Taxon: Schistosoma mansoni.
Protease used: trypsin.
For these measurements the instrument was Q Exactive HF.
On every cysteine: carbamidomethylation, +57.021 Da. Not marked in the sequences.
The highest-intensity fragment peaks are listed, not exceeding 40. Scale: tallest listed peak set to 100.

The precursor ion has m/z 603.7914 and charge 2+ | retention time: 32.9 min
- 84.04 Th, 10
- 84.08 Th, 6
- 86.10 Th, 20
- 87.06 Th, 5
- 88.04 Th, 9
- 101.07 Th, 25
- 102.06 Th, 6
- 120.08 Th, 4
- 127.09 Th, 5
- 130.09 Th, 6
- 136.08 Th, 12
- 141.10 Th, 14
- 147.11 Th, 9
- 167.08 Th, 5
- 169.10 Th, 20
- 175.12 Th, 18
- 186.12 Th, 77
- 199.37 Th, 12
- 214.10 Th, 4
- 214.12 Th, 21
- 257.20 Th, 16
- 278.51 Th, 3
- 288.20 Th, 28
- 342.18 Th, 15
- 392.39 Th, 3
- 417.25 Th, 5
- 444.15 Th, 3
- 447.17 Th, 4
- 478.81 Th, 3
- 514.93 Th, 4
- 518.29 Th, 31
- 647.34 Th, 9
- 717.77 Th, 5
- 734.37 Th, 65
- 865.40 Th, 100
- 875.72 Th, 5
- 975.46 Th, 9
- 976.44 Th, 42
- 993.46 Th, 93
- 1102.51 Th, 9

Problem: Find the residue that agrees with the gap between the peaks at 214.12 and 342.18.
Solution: Observed 128.06, residue mass 128.06, matched to glutamine (Q).

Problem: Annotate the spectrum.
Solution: 84.04 imm(E-H2O), 86.10 imm(L/I), 87.06 a1, 101.07 imm(Q), 102.06 imm(E), 175.12 y1, 186.12 a2, 214.12 b2, 288.20 y2, 342.18 b3, 417.25 y3, 447.17 internal-SETE, 518.29 y4, 647.34 y5, 734.37 y6, 865.40 y7, 975.46 y8-H2O, 976.44 y8-NH3, 993.46 y8

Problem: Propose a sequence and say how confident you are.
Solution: NVQMSETEIR - 99%

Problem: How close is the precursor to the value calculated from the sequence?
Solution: Theory gives m/z 603.7928; the error is then -2.3 ppm.

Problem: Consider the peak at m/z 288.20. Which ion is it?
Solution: m/z 288.20 = y2; the last 2 residues (IR), charge 1+.

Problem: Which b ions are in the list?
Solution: b2 and b3.

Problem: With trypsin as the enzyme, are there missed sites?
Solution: The peptide contains none.